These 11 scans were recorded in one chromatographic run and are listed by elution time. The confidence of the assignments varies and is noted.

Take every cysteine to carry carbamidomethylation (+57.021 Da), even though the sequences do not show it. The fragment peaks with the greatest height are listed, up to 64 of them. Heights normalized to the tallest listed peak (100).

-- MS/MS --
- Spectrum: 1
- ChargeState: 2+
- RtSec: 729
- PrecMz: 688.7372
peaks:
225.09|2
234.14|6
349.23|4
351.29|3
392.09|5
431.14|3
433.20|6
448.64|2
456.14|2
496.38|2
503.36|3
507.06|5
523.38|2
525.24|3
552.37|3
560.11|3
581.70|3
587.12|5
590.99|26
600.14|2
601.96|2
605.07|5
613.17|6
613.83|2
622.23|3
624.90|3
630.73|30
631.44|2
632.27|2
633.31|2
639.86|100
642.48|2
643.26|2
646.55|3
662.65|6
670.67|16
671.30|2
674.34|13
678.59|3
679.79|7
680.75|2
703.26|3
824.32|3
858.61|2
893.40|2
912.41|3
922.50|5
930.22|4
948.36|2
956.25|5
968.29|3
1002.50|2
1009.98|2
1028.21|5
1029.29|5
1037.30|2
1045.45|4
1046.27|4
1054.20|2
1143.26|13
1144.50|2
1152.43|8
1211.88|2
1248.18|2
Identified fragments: 234.14 = y2 +SK, 349.23 = y3 +D, 674.34 = y6 +PEV, 1152.43 = y10, 225.09 = b2 +SH, 392.09 = b3 +S[+79.9663], 703.26 = b6 +GSS[+79.9663], 1028.21 = b9 +PEV, 1143.26 = b10 +D, 824.32 = y7-NH3, 968.29 = y9-NH3, 351.29 = b4-H3PO4, 431.14 = b4-H2O, 605.07 = b6-H3PO4, 930.22 = b9-H3PO4, 1045.45 = b10-H3PO4, 523.38 = b10-H3PO4++, 639.86 = p-H3PO4++, 679.79 = p-H2O++
Peptide call: SHS[+79.9663]GSS[+79.9663]PEVDSK (moderate); or SHS[+79.9663]GS[+79.9663]SPEVDSK (very weak); or SHSGS[+79.9663]S[+79.9663]PEVDSK (very weak)
The fragments leave the site open.
From protein: Serine/arginine repetitive matrix protein 2 (Srrm2, Q8BTI8); Taxon: Mus musculus; Neutral mass: 1375.460 Da

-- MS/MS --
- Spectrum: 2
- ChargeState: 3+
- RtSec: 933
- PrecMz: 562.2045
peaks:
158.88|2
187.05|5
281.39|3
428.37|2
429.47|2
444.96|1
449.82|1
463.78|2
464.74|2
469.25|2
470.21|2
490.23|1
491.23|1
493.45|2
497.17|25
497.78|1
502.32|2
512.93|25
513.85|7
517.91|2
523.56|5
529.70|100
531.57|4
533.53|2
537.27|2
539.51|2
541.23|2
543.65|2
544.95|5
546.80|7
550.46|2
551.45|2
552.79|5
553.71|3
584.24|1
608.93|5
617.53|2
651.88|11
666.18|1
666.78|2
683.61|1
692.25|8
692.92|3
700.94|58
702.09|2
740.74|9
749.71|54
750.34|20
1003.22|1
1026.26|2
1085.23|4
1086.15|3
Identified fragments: 281.39 = y5++, 551.45 = y9++, 608.93 = y10++ +D, 749.71 = y12++ +S[+79.9663]D, 533.53 = y13+++ +V, 700.94 = y12-H3PO4++, 740.74 = y12-H2O++, 1026.26 = b9-H3PO4, 692.25 = b12-H3PO4++, 529.70 = p-H3PO4+++
Peptide call: SVS[+79.9663]DDDS[+79.9663]EETQKGK (moderate); or SVS[+79.9663]DDDSEET[+79.9663]QKGK (very weak)
The fragments leave the site open.
From protein: Synaptonemal complex protein 2 (Sycp2, Q9CUU3); Taxon: Mus musculus; Neutral mass: 1683.592 Da

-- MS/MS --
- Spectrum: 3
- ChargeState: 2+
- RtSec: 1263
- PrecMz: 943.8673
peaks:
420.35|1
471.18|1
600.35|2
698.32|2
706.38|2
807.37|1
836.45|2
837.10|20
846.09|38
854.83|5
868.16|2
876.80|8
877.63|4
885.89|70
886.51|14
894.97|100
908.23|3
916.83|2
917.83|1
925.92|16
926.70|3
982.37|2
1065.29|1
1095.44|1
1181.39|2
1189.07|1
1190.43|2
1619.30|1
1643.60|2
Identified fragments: 706.38 = y8, 1181.39 = b10, 471.18 = b5-H3PO4, 600.35 = b6-H3PO4, 982.37 = b9-H3PO4, 894.97 = p-H3PO4++
Peptide call: SRTGS[+79.9663]ESS[+79.9663]QTGASATSGR (very weak); or SRTGS[+79.9663]ES[+79.9663]SQTGASATSGR (very weak); or SRT[+79.9663]GSESS[+79.9663]QTGASATSGR (very weak); or SRT[+79.9663]GSES[+79.9663]SQTGASATSGR (very weak)
The fragments leave the site open.
Neutral mass: 1885.720 Da

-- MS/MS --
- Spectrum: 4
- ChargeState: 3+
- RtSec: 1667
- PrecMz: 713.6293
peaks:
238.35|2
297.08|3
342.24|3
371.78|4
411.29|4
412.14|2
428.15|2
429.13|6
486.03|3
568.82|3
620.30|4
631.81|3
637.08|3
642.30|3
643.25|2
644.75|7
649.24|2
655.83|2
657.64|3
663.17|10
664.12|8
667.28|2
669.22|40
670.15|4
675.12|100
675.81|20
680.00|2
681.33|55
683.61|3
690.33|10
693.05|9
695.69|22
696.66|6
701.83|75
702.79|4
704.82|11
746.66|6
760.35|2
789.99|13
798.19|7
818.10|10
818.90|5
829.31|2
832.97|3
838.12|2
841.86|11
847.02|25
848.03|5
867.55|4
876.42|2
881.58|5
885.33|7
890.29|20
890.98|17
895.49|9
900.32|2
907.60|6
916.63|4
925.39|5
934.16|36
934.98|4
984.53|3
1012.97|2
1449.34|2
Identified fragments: 371.78 = y7++, 568.82 = y10++ +NS[+79.9663]L, 789.99 = y14++, 818.10 = y15++ +G, 847.02 = y16++ +G, 890.29 = y17++ +S, 934.16 = y18++ +S, 984.53 = y19++ +T, 1012.97 = y20++ +G, 675.81 = y20+++, 841.86 = y17-H3PO4++, 342.24 = b5-H2O, 429.13 = b6-H2O, 690.33 = b15-H2O++, 681.33 = p-H3PO4+++
Peptide call: GGGTSSGGSSS[+79.9663]TNS[+79.9663]LTGSRPPK (very weak); or GGGTSSGGSSST[+79.9663]NS[+79.9663]LTGSRPPK (very weak); or GGGTSSGGS[+79.9663]SSTNS[+79.9663]LTGSRPPK (very weak); or GGGTSSGGSS[+79.9663]STNS[+79.9663]LTGSRPPK (very weak)
The fragments leave the site open.
Neutral mass: 2137.866 Da

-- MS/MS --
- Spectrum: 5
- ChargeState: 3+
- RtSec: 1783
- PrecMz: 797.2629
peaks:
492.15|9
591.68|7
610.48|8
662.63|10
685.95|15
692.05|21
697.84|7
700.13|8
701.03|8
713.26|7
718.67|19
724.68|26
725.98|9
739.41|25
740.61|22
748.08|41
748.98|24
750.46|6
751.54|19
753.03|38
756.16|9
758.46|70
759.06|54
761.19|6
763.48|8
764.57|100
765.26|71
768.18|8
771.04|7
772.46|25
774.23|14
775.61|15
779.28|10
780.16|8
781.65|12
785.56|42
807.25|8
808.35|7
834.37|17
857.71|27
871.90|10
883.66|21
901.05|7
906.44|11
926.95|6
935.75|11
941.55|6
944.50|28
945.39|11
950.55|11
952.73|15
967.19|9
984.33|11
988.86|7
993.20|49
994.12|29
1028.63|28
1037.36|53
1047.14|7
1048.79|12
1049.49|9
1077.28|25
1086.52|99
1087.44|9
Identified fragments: 751.54 = y12++, 906.44 = y14++ +T[+79.9663]E, 993.20 = y16++ +SS, 1086.52 = y18++ +GE, 492.15 = b5, 779.28 = y6-H2O, 901.05 = y15-H3PO4++, 944.50 = y16-H3PO4++, 1037.36 = y18-H3PO4++ or y8-H2O, 764.57 = p-H3PO4+++
Peptide call: AFGESST[+79.9663]ESDEDEEEGCS[+79.9663]HK (very weak); or AFGESST[+79.9663]ES[+79.9663]DEDEEEGCSHK (very weak); or AFGESS[+79.9663]TESDEDEEEGCS[+79.9663]HK (very weak); or AFGESS[+79.9663]TES[+79.9663]DEDEEEGCSHK (very weak)
The fragments leave the site open.
Neutral mass: 2388.767 Da

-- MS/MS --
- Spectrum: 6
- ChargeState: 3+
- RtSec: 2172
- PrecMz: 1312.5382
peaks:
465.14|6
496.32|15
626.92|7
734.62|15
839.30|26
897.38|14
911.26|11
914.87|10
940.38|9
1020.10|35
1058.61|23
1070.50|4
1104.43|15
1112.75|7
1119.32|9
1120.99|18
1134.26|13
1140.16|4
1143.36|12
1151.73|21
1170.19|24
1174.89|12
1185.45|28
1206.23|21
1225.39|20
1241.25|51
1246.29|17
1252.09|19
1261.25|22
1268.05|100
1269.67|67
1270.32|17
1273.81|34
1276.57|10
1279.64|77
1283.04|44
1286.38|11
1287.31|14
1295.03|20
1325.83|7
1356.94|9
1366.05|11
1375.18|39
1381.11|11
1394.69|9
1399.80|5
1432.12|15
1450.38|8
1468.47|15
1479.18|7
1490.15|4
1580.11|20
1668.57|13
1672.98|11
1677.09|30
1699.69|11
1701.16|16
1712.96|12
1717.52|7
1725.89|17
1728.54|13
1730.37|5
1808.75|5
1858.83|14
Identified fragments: 1399.80 = y12, 1808.75 = y15 +NQS[+79.9663], 1020.10 = y17++ +TE, 1170.19 = y20++ +NGE, 1270.32 = y22++ +AE, 1375.18 = y24++ +LP, 1490.15 = y26++ +TE, 1668.57 = y29++ +QQT, 1174.89 = y31+++ +AD, 1246.29 = y33+++ +DV, 1058.61 = b10, 1120.99 = y20-H3PO4++, 1325.83 = y24-H3PO4++, 1366.05 = y24-H2O++, 1712.96 = y31-H3PO4++, 839.30 = b8-NH3, 940.38 = b9-NH3 or b18-H2O++, 1185.45 = b22++ or y21-H3PO4++, 1468.47 = y13-H3PO4 or b14, 1279.64 = p-H3PO4+++
Peptide call: QADVADQQTTELPAENGETENQS[+79.9663]PASEEEKEAKS[+79.9663]D (very weak); or QADVADQQTTELPAENGETENQS[+79.9663]PAS[+79.9663]EEEKEAKSD (very weak); or QADVADQQTTELPAENGET[+79.9663]ENQS[+79.9663]PASEEEKEAKSD (very weak); or QADVADQQTTELPAENGETENQSPAS[+79.9663]EEEKEAKS[+79.9663]D (very weak)
The fragments leave the site open.
Neutral mass: 3934.593 Da

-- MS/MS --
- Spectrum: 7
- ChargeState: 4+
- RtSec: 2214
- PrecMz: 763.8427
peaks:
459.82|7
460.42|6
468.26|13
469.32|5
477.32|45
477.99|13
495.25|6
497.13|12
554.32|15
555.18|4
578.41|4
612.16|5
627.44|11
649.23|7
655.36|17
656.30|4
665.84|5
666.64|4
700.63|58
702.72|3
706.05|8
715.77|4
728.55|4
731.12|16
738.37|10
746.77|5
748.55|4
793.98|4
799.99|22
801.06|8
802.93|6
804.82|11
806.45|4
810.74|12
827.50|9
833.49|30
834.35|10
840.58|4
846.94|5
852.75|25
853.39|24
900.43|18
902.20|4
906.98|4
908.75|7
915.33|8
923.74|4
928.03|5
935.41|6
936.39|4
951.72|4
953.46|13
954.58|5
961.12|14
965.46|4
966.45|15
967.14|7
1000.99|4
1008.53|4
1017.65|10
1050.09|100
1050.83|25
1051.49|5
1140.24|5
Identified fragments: no assignments
Peptide call: no peptide assigned
Neutral mass: 3051.342 Da

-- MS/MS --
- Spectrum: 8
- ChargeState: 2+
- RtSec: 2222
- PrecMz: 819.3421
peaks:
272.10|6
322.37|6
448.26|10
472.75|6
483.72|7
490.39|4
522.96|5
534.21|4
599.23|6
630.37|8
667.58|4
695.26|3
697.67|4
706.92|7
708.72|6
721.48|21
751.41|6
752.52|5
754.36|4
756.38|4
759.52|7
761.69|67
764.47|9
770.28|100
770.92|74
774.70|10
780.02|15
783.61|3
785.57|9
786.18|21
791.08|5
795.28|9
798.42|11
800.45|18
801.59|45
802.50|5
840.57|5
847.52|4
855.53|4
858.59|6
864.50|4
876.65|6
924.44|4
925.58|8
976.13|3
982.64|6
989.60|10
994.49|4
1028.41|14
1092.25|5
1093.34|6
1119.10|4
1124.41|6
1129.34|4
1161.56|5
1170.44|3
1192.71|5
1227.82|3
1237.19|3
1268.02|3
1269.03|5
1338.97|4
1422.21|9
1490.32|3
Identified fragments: 272.10 = y2 +PR, 780.02 = y6, 1092.25 = y10, 1422.21 = y12 +YS[+79.9663], 770.28 = p-H3PO4++
Peptide call: KSYS[+79.9663]PASGPPFS[+79.9663]PR (strong); or KS[+79.9663]YSPASGPPFS[+79.9663]PR (very weak)
The fragments leave the site open.
Modifications: phosphorylation on S4 and phosphorylation on S12; Monoisotopic mass: 1636.6688 Da; From protein: Synaptonemal complex protein 2 (Sycp2, Q9CUU3); Taxon: Mus musculus; Neutral mass: 1636.670 Da

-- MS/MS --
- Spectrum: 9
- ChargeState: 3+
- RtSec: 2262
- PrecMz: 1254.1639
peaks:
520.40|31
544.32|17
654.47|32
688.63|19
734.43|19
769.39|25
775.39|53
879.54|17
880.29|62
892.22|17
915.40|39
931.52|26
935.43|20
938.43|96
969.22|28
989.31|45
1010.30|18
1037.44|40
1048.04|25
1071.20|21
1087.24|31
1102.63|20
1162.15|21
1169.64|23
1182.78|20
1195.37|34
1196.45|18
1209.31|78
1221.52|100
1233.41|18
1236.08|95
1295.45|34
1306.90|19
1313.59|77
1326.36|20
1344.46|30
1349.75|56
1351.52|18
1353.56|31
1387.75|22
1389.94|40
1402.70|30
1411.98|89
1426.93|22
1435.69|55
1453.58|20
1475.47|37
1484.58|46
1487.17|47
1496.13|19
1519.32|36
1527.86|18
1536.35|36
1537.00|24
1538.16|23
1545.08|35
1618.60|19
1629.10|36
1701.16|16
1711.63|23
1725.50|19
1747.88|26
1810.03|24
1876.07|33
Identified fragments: 775.39 = y8, 938.43 = y9 +Y, 1037.44 = y10 +V, 1195.37 = y12 +SA, 1162.15 = y21++, 1545.08 = y27++, 769.39 = b6, 935.43 = b15++, 1411.98 = b23++, 1629.10 = b27++, 1102.63 = y20-H2O++, 1496.13 = y27-H3PO4++, 880.29 = b7-H2O, 1313.59 = b22-H3PO4++, 1353.56 = b22-H2O++, 1484.58 = b24-H2O++, 1537.00 = b25++ or b26-H3PO4++, 1221.52 = p-H3PO4+++, 1196.45 = y12 isotope
Peptide call: EWKNNPES[+79.9663]DEETNTDEET[+79.9663]EQSAVYSPSANTAK (very weak); or EWKNNPES[+79.9663]DEETNT[+79.9663]DEETEQSAVYSPSANTAK (very weak); or EWKNNPES[+79.9663]DEET[+79.9663]NTDEETEQSAVYSPSANTAK (very weak); or EWKNNPES[+79.9663]DEETNTDEETEQS[+79.9663]AVYSPSANTAK (very weak)
The fragments leave the site open.
Neutral mass: 3759.470 Da

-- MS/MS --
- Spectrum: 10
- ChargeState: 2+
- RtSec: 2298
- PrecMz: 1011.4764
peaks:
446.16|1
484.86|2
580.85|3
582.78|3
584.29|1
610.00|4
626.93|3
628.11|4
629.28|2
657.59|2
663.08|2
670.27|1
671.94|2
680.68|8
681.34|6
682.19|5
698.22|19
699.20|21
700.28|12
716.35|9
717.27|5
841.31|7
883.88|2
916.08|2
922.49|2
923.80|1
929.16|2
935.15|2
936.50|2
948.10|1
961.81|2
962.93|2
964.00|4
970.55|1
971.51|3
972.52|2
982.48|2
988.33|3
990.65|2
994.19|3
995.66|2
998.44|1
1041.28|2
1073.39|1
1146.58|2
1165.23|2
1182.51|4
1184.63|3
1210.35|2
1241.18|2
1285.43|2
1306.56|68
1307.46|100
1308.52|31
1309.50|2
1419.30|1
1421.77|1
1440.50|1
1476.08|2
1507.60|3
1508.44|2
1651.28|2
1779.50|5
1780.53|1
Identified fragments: 584.29 = y5, 841.31 = y7 +PC, 1306.56 = y12, 716.35 = b8, 698.22 = b8-H2O, 699.20 = b8-NH3, 1507.60 = a16, 700.28 = b8-NH3 isotope, 717.27 = b8 isotope
Peptide call: AANGMASLPPAAEPCPDQPK (strong)
Modifications: only the fixed ones; Monoisotopic mass: 2020.9346 Da; From protein: p21-activated protein kinase-interacting protein 1 (Pak1ip1, Q9DCE5); Taxon: Mus musculus; Neutral mass: 2020.938 Da

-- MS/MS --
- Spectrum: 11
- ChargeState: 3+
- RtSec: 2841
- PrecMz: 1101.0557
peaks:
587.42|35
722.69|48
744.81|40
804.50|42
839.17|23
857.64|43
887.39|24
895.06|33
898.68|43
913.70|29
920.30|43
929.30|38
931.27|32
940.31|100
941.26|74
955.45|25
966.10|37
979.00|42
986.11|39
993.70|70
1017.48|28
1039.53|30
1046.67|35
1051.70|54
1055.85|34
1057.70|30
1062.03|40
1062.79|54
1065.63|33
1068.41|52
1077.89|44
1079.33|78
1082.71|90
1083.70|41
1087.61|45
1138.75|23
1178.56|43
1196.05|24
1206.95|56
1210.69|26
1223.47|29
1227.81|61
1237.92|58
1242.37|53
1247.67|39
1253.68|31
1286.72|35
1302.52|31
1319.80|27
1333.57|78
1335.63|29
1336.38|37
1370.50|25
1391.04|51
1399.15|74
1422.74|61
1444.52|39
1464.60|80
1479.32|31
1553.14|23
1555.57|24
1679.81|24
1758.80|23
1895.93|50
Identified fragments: no assignments
Peptide call: none found
Neutral mass: 3300.145 Da

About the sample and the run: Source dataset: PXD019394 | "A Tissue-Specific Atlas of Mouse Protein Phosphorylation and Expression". The biological source of the sample is Mus musculus. Conditions of this sample: run type: fraction series; material: testis; extract: phosphopeptides, SCX-IMAC enrichment; fraction: 6. Digest: trypsin. The peptide ions were fragmented by CID; the mass spectrometer was LTQ Orbitrap. Fragment masses are of low resolution, good to about 0.5 m/z.